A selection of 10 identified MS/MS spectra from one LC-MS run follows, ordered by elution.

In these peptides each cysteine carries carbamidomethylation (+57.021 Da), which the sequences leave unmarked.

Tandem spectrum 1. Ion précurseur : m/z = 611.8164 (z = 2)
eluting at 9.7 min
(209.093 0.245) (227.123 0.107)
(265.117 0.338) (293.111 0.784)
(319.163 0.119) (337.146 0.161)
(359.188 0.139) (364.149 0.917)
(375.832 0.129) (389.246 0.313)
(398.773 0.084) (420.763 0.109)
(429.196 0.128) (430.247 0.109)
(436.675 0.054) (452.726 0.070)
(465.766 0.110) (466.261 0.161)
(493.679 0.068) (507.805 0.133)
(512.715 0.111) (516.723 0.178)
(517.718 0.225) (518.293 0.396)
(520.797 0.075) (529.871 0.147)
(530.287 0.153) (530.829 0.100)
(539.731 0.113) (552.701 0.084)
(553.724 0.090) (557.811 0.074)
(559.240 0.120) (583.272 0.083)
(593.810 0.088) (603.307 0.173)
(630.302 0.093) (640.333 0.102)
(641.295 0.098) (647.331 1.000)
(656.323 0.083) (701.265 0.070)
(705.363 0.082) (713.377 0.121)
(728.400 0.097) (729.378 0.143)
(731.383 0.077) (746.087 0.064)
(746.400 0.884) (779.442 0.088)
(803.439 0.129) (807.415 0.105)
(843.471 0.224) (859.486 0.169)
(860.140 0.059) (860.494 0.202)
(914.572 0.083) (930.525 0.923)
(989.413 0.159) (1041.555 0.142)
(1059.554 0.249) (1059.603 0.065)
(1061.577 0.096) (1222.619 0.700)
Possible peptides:
1. YEAIVEENKK | 99%
PTMs: none
Elemental formula: C54H87N13O19
Share of listed intensity explained: 55%
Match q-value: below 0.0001
Peak annotations:
(209.093 0.245)(n/a) (227.123 0.107)(n/a)
(265.117 0.338)(a2) (293.111 0.784)(b2)
(319.163 0.119)(n/a) (337.146 0.161)(n/a)
(359.188 0.139)(n/a) (364.149 0.917)(b3)
(375.832 0.129)(n/a) (389.246 0.313)(y3)
(398.773 0.084)(n/a) (420.763 0.109)(n/a)
(429.196 0.128)(n/a) (430.247 0.109)(y7++)
(436.675 0.054)(n/a) (452.726 0.070)(n/a)
(465.766 0.110)(y8++) (466.261 0.161)(n/a)
(493.679 0.068)(n/a) (507.805 0.133)(n/a)
(512.715 0.111)(n/a) (516.723 0.178)(n/a)
(517.718 0.225)(n/a) (518.293 0.396)(y4)
(520.797 0.075)(n/a) (529.871 0.147)(n/a)
(530.287 0.153)(y9++) (530.829 0.100)(n/a)
(539.731 0.113)(n/a) (552.701 0.084)(n/a)
(553.724 0.090)(n/a) (557.811 0.074)(n/a)
(559.240 0.120)(n/a) (583.272 0.083)(n/a)
(593.810 0.088)(n/a) (603.307 0.173)(parent-NH3++)
(630.302 0.093)(y5-NH3) (640.333 0.102)(n/a)
(641.295 0.098)(n/a) (647.331 1.000)(y5)
(656.323 0.083)(n/a) (701.265 0.070)(n/a)
(705.363 0.082)(n/a) (713.377 0.121)(n/a)
(728.400 0.097)(y6-H2O) (729.378 0.143)(y6-NH3)
(731.383 0.077)(n/a) (746.087 0.064)(n/a)
(746.400 0.884)(y6) (779.442 0.088)(n/a)
(803.439 0.129)(n/a) (807.415 0.105)(n/a)
(843.471 0.224)(n/a) (859.486 0.169)(y7)
(860.140 0.059)(n/a) (860.494 0.202)(n/a)
(914.572 0.083)(n/a) (930.525 0.923)(y8)
(989.413 0.159)(n/a) (1041.555 0.142)(y9-H2O)
(1059.554 0.249)(y9) (1059.603 0.065)(n/a)
(1061.577 0.096)(n/a) (1222.619 0.700)(n/a)

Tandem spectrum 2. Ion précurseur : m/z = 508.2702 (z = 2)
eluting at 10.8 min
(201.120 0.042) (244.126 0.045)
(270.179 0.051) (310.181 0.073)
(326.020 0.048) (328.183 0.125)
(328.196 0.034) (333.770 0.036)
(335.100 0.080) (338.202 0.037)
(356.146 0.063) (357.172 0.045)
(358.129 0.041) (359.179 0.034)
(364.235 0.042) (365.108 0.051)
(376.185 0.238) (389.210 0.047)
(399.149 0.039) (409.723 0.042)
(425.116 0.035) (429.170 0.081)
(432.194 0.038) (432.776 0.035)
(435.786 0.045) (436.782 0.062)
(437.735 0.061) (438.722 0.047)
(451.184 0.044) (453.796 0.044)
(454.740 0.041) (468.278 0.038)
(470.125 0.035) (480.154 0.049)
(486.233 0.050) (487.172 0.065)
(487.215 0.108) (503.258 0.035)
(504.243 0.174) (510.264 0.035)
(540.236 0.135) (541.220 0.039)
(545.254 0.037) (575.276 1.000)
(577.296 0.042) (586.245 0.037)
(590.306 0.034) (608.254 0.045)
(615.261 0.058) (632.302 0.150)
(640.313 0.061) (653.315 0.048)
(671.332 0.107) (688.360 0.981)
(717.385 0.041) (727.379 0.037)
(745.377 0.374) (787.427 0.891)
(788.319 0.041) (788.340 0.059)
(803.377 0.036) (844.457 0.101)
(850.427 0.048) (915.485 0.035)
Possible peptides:
1. EVVIAQNDK | 99%
PTMs: none
Elemental formula: C43H74N12O16
Share of listed intensity explained: 58%
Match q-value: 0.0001
Peak annotations:
(201.120 0.042)(a2) (244.126 0.045)(y2-H2O)
(270.179 0.051)(n/a) (310.181 0.073)(b3-H2O)
(326.020 0.048)(n/a) (328.183 0.125)(b3)
(328.196 0.034)(n/a) (333.770 0.036)(n/a)
(335.100 0.080)(n/a) (338.202 0.037)(n/a)
(356.146 0.063)(n/a) (357.172 0.045)(n/a)
(358.129 0.041)(n/a) (359.179 0.034)(n/a)
(364.235 0.042)(n/a) (365.108 0.051)(n/a)
(376.185 0.238)(y3) (389.210 0.047)(n/a)
(399.149 0.039)(n/a) (409.723 0.042)(n/a)
(425.116 0.035)(n/a) (429.170 0.081)(int AQND)
(432.194 0.038)(n/a) (432.776 0.035)(n/a)
(435.786 0.045)(n/a) (436.782 0.062)(n/a)
(437.735 0.061)(n/a) (438.722 0.047)(n/a)
(451.184 0.044)(n/a) (453.796 0.044)(n/a)
(454.740 0.041)(n/a) (468.278 0.038)(n/a)
(470.125 0.035)(n/a) (480.154 0.049)(n/a)
(486.233 0.050)(y4-H2O) (487.172 0.065)(n/a)
(487.215 0.108)(y4-NH3) (503.258 0.035)(n/a)
(504.243 0.174)(y4) (510.264 0.035)(n/a)
(540.236 0.135)(n/a) (541.220 0.039)(n/a)
(545.254 0.037)(n/a) (575.276 1.000)(y5)
(577.296 0.042)(n/a) (586.245 0.037)(n/a)
(590.306 0.034)(n/a) (608.254 0.045)(n/a)
(615.261 0.058)(n/a) (632.302 0.150)(n/a)
(640.313 0.061)(n/a) (653.315 0.048)(n/a)
(671.332 0.107)(y6-NH3) (688.360 0.981)(y6)
(717.385 0.041)(n/a) (727.379 0.037)(n/a)
(745.377 0.374)(n/a) (787.427 0.891)(y7)
(788.319 0.041)(n/a) (788.340 0.059)(n/a)
(803.377 0.036)(n/a) (844.457 0.101)(n/a)
(850.427 0.048)(n/a) (915.485 0.035)(n/a)

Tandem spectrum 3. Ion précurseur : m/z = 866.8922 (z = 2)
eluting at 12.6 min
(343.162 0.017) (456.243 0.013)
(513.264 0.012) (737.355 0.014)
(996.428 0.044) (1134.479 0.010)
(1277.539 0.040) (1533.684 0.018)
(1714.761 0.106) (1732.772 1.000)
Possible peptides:
1. EAAALGSHGSCSTEVEK | 90%
PTMs: only the fixed ones
Elemental formula: C69H113N21O29S
Share of listed intensity explained: 89%
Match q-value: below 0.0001
Peak annotations:
(343.162 0.017)(b4) (456.243 0.013)(b5)
(513.264 0.012)(b6) (737.355 0.014)(b8)
(996.428 0.044)(y9) (1134.479 0.010)(n/a)
(1277.539 0.040)(y12) (1533.684 0.018)(n/a)
(1714.761 0.106)(n/a) (1732.772 1.000)(parent)

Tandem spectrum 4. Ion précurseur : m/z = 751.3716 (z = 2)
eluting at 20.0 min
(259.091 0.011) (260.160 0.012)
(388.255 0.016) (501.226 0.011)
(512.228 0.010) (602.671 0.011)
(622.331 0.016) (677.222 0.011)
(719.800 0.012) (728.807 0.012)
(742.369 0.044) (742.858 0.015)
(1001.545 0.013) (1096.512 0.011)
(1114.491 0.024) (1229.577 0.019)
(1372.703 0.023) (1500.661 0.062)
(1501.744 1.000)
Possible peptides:
1. EELEQREAELQK | 90%
PTMs: none
Elemental formula: C62H104N18O25
Share of listed intensity explained: 89%
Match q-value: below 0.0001
Peak annotations:
(259.091 0.011)(b2) (260.160 0.012)(n/a)
(388.255 0.016)(y3) (501.226 0.011)(b4)
(512.228 0.010)(n/a) (602.671 0.011)(n/a)
(622.331 0.016)(y10++) (677.222 0.011)(n/a)
(719.800 0.012)(n/a) (728.807 0.012)(n/a)
(742.369 0.044)(parent-H2O++) (742.858 0.015)(parent-NH3++)
(1001.545 0.013)(y8) (1096.512 0.011)(b9-H2O)
(1114.491 0.024)(b9) (1229.577 0.019)(n/a)
(1372.703 0.023)(y11) (1500.661 0.062)(n/a)
(1501.744 1.000)(parent)

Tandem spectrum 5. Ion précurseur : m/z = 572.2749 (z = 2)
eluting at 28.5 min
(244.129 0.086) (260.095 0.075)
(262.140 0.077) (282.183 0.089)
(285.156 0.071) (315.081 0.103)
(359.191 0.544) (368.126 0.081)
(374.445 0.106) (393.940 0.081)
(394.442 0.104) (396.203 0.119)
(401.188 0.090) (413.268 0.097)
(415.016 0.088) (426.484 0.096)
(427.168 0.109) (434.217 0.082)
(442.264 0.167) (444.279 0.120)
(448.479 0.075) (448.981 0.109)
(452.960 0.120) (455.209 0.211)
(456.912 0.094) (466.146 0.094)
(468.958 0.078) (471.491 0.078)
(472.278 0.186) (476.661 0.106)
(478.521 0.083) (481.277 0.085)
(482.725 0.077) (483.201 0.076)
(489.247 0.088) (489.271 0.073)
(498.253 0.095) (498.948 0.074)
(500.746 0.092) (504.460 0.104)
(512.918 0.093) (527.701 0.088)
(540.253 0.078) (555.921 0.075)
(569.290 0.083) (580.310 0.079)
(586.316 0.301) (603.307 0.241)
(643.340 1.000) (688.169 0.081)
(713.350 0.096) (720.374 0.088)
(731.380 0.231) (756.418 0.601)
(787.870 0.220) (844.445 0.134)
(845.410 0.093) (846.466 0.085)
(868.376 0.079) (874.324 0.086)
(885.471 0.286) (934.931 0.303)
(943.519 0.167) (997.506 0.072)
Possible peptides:
1. EEEIGNLPDK | 99%
PTMs: none
Elemental formula: C48H78N12O20
Share of listed intensity explained: 37%
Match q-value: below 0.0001
Peak annotations:
(244.129 0.086)(y2-H2O) (260.095 0.075)(n/a)
(262.140 0.077)(y2) (282.183 0.089)(n/a)
(285.156 0.071)(int IGN) (315.081 0.103)(n/a)
(359.191 0.544)(y3) (368.126 0.081)(n/a)
(374.445 0.106)(n/a) (393.940 0.081)(n/a)
(394.442 0.104)(n/a) (396.203 0.119)(n/a)
(401.188 0.090)(n/a) (413.268 0.097)(n/a)
(415.016 0.088)(n/a) (426.484 0.096)(n/a)
(427.168 0.109)(n/a) (434.217 0.082)(n/a)
(442.264 0.167)(n/a) (444.279 0.120)(n/a)
(448.479 0.075)(n/a) (448.981 0.109)(n/a)
(452.960 0.120)(n/a) (455.209 0.211)(n/a)
(456.912 0.094)(n/a) (466.146 0.094)(n/a)
(468.958 0.078)(n/a) (471.491 0.078)(n/a)
(472.278 0.186)(y4) (476.661 0.106)(n/a)
(478.521 0.083)(n/a) (481.277 0.085)(n/a)
(482.725 0.077)(n/a) (483.201 0.076)(b4-H2O)
(489.247 0.088)(n/a) (489.271 0.073)(n/a)
(498.253 0.095)(n/a) (498.948 0.074)(n/a)
(500.746 0.092)(n/a) (504.460 0.104)(n/a)
(512.918 0.093)(n/a) (527.701 0.088)(n/a)
(540.253 0.078)(n/a) (555.921 0.075)(n/a)
(569.290 0.083)(y5-NH3) (580.310 0.079)(n/a)
(586.316 0.301)(y5) (603.307 0.241)(n/a)
(643.340 1.000)(y6) (688.169 0.081)(n/a)
(713.350 0.096)(n/a) (720.374 0.088)(n/a)
(731.380 0.231)(n/a) (756.418 0.601)(y7)
(787.870 0.220)(n/a) (844.445 0.134)(n/a)
(845.410 0.093)(n/a) (846.466 0.085)(n/a)
(868.376 0.079)(n/a) (874.324 0.086)(n/a)
(885.471 0.286)(y8) (934.931 0.303)(n/a)
(943.519 0.167)(n/a) (997.506 0.072)(n/a)

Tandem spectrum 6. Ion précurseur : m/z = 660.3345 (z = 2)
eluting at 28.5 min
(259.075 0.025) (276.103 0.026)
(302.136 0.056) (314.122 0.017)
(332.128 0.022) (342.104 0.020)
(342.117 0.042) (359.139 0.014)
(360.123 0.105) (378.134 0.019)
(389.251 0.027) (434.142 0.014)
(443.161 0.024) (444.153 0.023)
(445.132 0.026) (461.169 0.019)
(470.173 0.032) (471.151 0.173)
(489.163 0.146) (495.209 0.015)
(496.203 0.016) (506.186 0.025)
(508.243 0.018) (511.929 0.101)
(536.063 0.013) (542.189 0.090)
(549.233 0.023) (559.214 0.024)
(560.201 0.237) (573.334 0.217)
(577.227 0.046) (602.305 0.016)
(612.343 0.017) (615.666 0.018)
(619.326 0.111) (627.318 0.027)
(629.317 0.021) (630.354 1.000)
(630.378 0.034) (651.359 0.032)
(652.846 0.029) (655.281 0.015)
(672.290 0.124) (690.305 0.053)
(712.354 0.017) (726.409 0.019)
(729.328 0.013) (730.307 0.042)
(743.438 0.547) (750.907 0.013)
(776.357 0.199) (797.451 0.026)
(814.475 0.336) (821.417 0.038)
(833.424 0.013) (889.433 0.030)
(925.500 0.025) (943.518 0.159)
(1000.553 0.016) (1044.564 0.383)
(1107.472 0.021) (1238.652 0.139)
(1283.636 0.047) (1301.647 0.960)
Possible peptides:
1. QM[+15.9949]TEALGPSTIR | 99%
PTMs: oxidation on M2
Elemental formula: C54H94N16O20S
Share of listed intensity explained: 58%
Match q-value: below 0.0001
Peak annotations:
(259.075 0.025)(b2-NH3) (276.103 0.026)(b2)
(302.136 0.056)(int TEA) (314.122 0.017)(n/a)
(332.128 0.022)(n/a) (342.104 0.020)(n/a)
(342.117 0.042)(n/a) (359.139 0.014)(b3-H2O)
(360.123 0.105)(b3-NH3) (378.134 0.019)(int M[+15.9949]TE)
(389.251 0.027)(y3) (434.142 0.014)(n/a)
(443.161 0.024)(n/a) (444.153 0.023)(n/a)
(445.132 0.026)(n/a) (461.169 0.019)(n/a)
(470.173 0.032)(n/a) (471.151 0.173)(n/a)
(489.163 0.146)(b4-NH3) (495.209 0.015)(n/a)
(496.203 0.016)(n/a) (506.186 0.025)(b4)
(508.243 0.018)(n/a) (511.929 0.101)(n/a)
(536.063 0.013)(n/a) (542.189 0.090)(n/a)
(549.233 0.023)(a5) (559.214 0.024)(b5-H2O)
(560.201 0.237)(b5-NH3) (573.334 0.217)(y5)
(577.227 0.046)(b5) (602.305 0.016)(n/a)
(612.343 0.017)(y6-H2O) (615.666 0.018)(n/a)
(619.326 0.111)(n/a) (627.318 0.027)(n/a)
(629.317 0.021)(n/a) (630.354 1.000)(y6)
(630.378 0.034)(n/a) (651.359 0.032)(n/a)
(652.846 0.029)(n/a) (655.281 0.015)(n/a)
(672.290 0.124)(n/a) (690.305 0.053)(b6)
(712.354 0.017)(n/a) (726.409 0.019)(y7-NH3)
(729.328 0.013)(b7-H2O) (730.307 0.042)(b7-NH3)
(743.438 0.547)(y7) (750.907 0.013)(n/a)
(776.357 0.199)(n/a) (797.451 0.026)(y8-NH3)
(814.475 0.336)(y8) (821.417 0.038)(n/a)
(833.424 0.013)(n/a) (889.433 0.030)(n/a)
(925.500 0.025)(y9-H2O) (943.518 0.159)(y9)
(1000.553 0.016)(n/a) (1044.564 0.383)(y10)
(1107.472 0.021)(n/a) (1238.652 0.139)(n/a)
(1283.636 0.047)(n/a) (1301.647 0.960)(n/a)

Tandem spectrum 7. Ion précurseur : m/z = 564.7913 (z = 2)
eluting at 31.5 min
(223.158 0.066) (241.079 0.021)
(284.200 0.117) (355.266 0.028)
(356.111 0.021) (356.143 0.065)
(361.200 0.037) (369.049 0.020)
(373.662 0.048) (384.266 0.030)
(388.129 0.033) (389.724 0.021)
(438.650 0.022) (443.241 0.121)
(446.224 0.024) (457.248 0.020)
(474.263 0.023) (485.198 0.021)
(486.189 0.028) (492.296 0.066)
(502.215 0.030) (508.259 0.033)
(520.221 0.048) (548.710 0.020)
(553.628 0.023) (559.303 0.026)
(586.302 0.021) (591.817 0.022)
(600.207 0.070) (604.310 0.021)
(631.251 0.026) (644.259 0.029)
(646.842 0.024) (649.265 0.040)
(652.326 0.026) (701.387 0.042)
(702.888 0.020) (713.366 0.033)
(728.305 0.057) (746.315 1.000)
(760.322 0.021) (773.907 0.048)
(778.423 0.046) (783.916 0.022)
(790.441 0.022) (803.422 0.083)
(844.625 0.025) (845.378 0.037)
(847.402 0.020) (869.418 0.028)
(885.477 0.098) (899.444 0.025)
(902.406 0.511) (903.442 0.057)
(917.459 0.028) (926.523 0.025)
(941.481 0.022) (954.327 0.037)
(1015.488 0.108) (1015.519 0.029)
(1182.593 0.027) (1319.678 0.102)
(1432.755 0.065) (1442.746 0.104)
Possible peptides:
1. IIGVPEEEDK | 99%
PTMs: none
Elemental formula: C49H81N11O19
Share of listed intensity explained: 52%
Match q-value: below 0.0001
Peak annotations:
(223.158 0.066)(n/a) (241.079 0.021)(n/a)
(284.200 0.117)(b3) (355.266 0.028)(n/a)
(356.111 0.021)(n/a) (356.143 0.065)(int PEE)
(361.200 0.037)(n/a) (369.049 0.020)(n/a)
(373.662 0.048)(y6++) (384.266 0.030)(n/a)
(388.129 0.033)(n/a) (389.724 0.021)(n/a)
(438.650 0.022)(n/a) (443.241 0.121)(n/a)
(446.224 0.024)(n/a) (457.248 0.020)(n/a)
(474.263 0.023)(n/a) (485.198 0.021)(n/a)
(486.189 0.028)(n/a) (492.296 0.066)(n/a)
(502.215 0.030)(y4-H2O) (508.259 0.033)(n/a)
(520.221 0.048)(y4) (548.710 0.020)(n/a)
(553.628 0.023)(n/a) (559.303 0.026)(n/a)
(586.302 0.021)(n/a) (591.817 0.022)(n/a)
(600.207 0.070)(n/a) (604.310 0.021)(n/a)
(631.251 0.026)(y5-H2O) (644.259 0.029)(n/a)
(646.842 0.024)(n/a) (649.265 0.040)(y5)
(652.326 0.026)(n/a) (701.387 0.042)(n/a)
(702.888 0.020)(n/a) (713.366 0.033)(n/a)
(728.305 0.057)(y6-H2O) (746.315 1.000)(y6)
(760.322 0.021)(n/a) (773.907 0.048)(n/a)
(778.423 0.046)(n/a) (783.916 0.022)(n/a)
(790.441 0.022)(n/a) (803.422 0.083)(n/a)
(844.625 0.025)(n/a) (845.378 0.037)(y7)
(847.402 0.020)(n/a) (869.418 0.028)(n/a)
(885.477 0.098)(n/a) (899.444 0.025)(n/a)
(902.406 0.511)(y8) (903.442 0.057)(n/a)
(917.459 0.028)(n/a) (926.523 0.025)(n/a)
(941.481 0.022)(n/a) (954.327 0.037)(n/a)
(1015.488 0.108)(y9) (1015.519 0.029)(n/a)
(1182.593 0.027)(n/a) (1319.678 0.102)(n/a)
(1432.755 0.065)(n/a) (1442.746 0.104)(n/a)

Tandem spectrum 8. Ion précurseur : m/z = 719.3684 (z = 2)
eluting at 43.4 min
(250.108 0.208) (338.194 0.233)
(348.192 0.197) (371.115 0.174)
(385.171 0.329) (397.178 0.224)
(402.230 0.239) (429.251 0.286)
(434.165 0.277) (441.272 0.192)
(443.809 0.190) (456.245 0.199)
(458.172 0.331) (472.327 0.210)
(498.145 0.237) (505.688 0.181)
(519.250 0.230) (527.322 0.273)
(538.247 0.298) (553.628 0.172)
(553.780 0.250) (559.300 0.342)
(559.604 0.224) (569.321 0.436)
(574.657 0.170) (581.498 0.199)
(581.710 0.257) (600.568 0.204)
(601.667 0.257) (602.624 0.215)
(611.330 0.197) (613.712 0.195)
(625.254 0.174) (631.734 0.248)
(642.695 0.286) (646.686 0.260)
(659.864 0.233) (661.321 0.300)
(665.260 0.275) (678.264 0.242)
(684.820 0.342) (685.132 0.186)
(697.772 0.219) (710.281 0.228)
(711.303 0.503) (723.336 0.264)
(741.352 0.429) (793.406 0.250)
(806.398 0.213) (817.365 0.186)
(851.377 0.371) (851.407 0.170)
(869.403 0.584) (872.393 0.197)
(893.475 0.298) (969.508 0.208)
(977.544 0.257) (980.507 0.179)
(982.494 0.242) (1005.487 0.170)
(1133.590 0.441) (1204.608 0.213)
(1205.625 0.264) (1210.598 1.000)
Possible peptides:
1. VQDLIQGHLEASQ | 90%
PTMs: none
Elemental formula: C61H100N18O22
Share of listed intensity explained: 24%
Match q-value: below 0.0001
Peak annotations:
(250.108 0.208)(n/a) (338.194 0.233)(n/a)
(348.192 0.197)(n/a) (371.115 0.174)(n/a)
(385.171 0.329)(n/a) (397.178 0.224)(n/a)
(402.230 0.239)(n/a) (429.251 0.286)(n/a)
(434.165 0.277)(n/a) (441.272 0.192)(n/a)
(443.809 0.190)(n/a) (456.245 0.199)(b4)
(458.172 0.331)(n/a) (472.327 0.210)(n/a)
(498.145 0.237)(n/a) (505.688 0.181)(n/a)
(519.250 0.230)(n/a) (527.322 0.273)(n/a)
(538.247 0.298)(n/a) (553.628 0.172)(n/a)
(553.780 0.250)(n/a) (559.300 0.342)(n/a)
(559.604 0.224)(n/a) (569.321 0.436)(b5)
(574.657 0.170)(n/a) (581.498 0.199)(n/a)
(581.710 0.257)(n/a) (600.568 0.204)(n/a)
(601.667 0.257)(n/a) (602.624 0.215)(n/a)
(611.330 0.197)(n/a) (613.712 0.195)(n/a)
(625.254 0.174)(n/a) (631.734 0.248)(n/a)
(642.695 0.286)(n/a) (646.686 0.260)(n/a)
(659.864 0.233)(n/a) (661.321 0.300)(y12-NH3++)
(665.260 0.275)(n/a) (678.264 0.242)(n/a)
(684.820 0.342)(n/a) (685.132 0.186)(n/a)
(697.772 0.219)(n/a) (710.281 0.228)(n/a)
(711.303 0.503)(n/a) (723.336 0.264)(y7-H2O)
(741.352 0.429)(y7) (793.406 0.250)(n/a)
(806.398 0.213)(n/a) (817.365 0.186)(n/a)
(851.377 0.371)(n/a) (851.407 0.170)(y8-H2O)
(869.403 0.584)(y8) (872.393 0.197)(n/a)
(893.475 0.298)(n/a) (969.508 0.208)(n/a)
(977.544 0.257)(n/a) (980.507 0.179)(n/a)
(982.494 0.242)(y9) (1005.487 0.170)(n/a)
(1133.590 0.441)(b10) (1204.608 0.213)(n/a)
(1205.625 0.264)(n/a) (1210.598 1.000)(y11)

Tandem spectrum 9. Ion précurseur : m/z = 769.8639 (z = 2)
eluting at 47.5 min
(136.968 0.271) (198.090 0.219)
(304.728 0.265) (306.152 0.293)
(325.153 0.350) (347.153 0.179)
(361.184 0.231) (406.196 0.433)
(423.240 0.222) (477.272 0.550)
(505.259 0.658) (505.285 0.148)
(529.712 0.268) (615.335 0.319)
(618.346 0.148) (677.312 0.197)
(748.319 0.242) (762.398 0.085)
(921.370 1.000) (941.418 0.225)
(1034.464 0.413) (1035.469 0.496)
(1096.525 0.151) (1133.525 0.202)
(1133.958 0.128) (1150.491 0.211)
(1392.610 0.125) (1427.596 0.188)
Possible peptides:
1. YELVLDEQAEDSK | 90%
PTMs: none
Elemental formula: C66H103N15O27
Share of listed intensity explained: 51%
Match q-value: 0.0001
Peak annotations:
(136.968 0.271)(n/a) (198.090 0.219)(n/a)
(304.728 0.265)(n/a) (306.152 0.293)(n/a)
(325.153 0.350)(n/a) (347.153 0.179)(n/a)
(361.184 0.231)(n/a) (406.196 0.433)(b3)
(423.240 0.222)(n/a) (477.272 0.550)(a4)
(505.259 0.658)(b4) (505.285 0.148)(n/a)
(529.712 0.268)(n/a) (615.335 0.319)(n/a)
(618.346 0.148)(b5) (677.312 0.197)(y6)
(748.319 0.242)(n/a) (762.398 0.085)(n/a)
(921.370 1.000)(y8) (941.418 0.225)(n/a)
(1034.464 0.413)(y9) (1035.469 0.496)(y9 M+1)
(1096.525 0.151)(n/a) (1133.525 0.202)(y10)
(1133.958 0.128)(n/a) (1150.491 0.211)(n/a)
(1392.610 0.125)(b12) (1427.596 0.188)(n/a)

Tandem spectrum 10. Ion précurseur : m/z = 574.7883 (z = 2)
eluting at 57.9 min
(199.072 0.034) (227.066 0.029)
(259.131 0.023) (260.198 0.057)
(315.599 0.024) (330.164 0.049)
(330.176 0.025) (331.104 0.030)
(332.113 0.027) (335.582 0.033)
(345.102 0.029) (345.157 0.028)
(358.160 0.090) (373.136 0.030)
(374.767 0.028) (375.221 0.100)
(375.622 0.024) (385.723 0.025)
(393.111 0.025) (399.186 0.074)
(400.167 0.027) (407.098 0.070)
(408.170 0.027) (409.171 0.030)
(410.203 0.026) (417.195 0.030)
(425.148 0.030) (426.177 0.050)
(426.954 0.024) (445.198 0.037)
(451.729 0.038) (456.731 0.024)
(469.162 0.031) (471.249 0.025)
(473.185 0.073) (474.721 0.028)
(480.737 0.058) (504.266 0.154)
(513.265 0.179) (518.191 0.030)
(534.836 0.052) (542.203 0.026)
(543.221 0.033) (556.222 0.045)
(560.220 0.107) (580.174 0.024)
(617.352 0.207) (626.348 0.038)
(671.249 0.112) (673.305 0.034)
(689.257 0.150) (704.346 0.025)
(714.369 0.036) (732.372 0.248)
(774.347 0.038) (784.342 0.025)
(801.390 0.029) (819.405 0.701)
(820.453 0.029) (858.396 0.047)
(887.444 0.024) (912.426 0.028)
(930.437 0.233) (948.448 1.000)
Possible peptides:
1. SLESDLEDLK | 99%
PTMs: none
Elemental formula: C48H81N11O21
Share of listed intensity explained: 63%
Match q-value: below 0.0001
Peak annotations:
(199.072 0.034)(n/a) (227.066 0.029)(n/a)
(259.131 0.023)(n/a) (260.198 0.057)(y2)
(315.599 0.024)(n/a) (330.164 0.049)(b3)
(330.176 0.025)(n/a) (331.104 0.030)(n/a)
(332.113 0.027)(n/a) (335.582 0.033)(n/a)
(345.102 0.029)(n/a) (345.157 0.028)(n/a)
(358.160 0.090)(int DLE) (373.136 0.030)(n/a)
(374.767 0.028)(n/a) (375.221 0.100)(y3)
(375.622 0.024)(n/a) (385.723 0.025)(n/a)
(393.111 0.025)(n/a) (399.186 0.074)(b4-H2O)
(400.167 0.027)(n/a) (407.098 0.070)(n/a)
(408.170 0.027)(n/a) (409.171 0.030)(n/a)
(410.203 0.026)(y7++) (417.195 0.030)(b4)
(425.148 0.030)(n/a) (426.177 0.050)(n/a)
(426.954 0.024)(n/a) (445.198 0.037)(n/a)
(451.729 0.038)(n/a) (456.731 0.024)(n/a)
(469.162 0.031)(n/a) (471.249 0.025)(n/a)
(473.185 0.073)(int DLED) (474.721 0.028)(y8++)
(480.737 0.058)(n/a) (504.266 0.154)(y4)
(513.265 0.179)(n/a) (518.191 0.030)(n/a)
(534.836 0.052)(n/a) (542.203 0.026)(n/a)
(543.221 0.033)(n/a) (556.222 0.045)(n/a)
(560.220 0.107)(n/a) (580.174 0.024)(n/a)
(617.352 0.207)(y5) (626.348 0.038)(n/a)
(671.249 0.112)(n/a) (673.305 0.034)(n/a)
(689.257 0.150)(n/a) (704.346 0.025)(n/a)
(714.369 0.036)(y6-H2O) (732.372 0.248)(y6)
(774.347 0.038)(b7) (784.342 0.025)(n/a)
(801.390 0.029)(y7-H2O) (819.405 0.701)(y7)
(820.453 0.029)(n/a) (858.396 0.047)(n/a)
(887.444 0.024)(n/a) (912.426 0.028)(n/a)
(930.437 0.233)(y8-H2O) (948.448 1.000)(y8)

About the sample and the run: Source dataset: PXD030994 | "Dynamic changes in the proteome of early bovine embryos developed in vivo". Taxonomy: Bos taurus. Sample details: strain: Holstein (donor dams); material: pooled embryos; setting: developed in vivo; time: blastocyst. Proteolysis: trypsin. What were the spectra measured on? timsTOF Pro.